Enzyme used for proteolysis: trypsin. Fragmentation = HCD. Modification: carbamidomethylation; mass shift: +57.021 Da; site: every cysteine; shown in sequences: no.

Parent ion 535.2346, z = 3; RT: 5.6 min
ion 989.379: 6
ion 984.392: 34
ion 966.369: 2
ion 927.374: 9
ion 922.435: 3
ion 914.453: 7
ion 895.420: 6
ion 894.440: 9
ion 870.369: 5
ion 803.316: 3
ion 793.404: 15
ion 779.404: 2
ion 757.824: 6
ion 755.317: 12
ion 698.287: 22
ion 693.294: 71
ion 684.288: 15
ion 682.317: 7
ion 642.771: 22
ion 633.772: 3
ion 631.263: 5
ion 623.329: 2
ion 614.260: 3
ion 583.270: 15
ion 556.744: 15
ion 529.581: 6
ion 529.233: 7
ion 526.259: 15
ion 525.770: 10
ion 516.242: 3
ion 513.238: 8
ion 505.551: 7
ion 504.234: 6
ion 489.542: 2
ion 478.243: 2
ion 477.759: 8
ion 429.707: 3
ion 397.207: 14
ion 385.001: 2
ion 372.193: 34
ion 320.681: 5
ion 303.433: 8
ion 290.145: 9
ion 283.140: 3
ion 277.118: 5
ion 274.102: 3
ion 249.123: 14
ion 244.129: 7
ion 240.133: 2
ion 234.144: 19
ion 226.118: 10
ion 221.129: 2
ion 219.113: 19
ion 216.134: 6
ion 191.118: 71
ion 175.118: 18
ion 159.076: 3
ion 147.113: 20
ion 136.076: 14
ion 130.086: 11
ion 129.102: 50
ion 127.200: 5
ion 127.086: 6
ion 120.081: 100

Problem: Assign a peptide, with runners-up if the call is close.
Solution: AFTGDKGGDGDGEYSK, confident

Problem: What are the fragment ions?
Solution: imm. F at 120.08; y1-18 at 129.10; y1-17 at 130.09; imm. Y at 136.08; y1 at 147.11; internal TG at 159.08; a2 at 191.12; y2-18 at 216.13; b2 at 219.11; internal FT-28 at 221.13; y2 at 234.14; internal DK at 244.13; internal FT at 249.12; internal TGD at 274.10; y3 at 397.21; precursor-18^3 at 529.23; y11^2 at 556.74; y5 at 583.27; y12^2 at 614.26; y13-18^2 at 633.77; y13^2 at 642.77; y14-18^2 at 684.29; y14^2 at 693.29; y7 at 755.32; y15-18^2 at 757.82; y9 at 927.37; y10-18 at 966.37; y10 at 984.39

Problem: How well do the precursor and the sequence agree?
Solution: The calculated value is m/z 535.2339, and the resulting error is +1.4 ppm.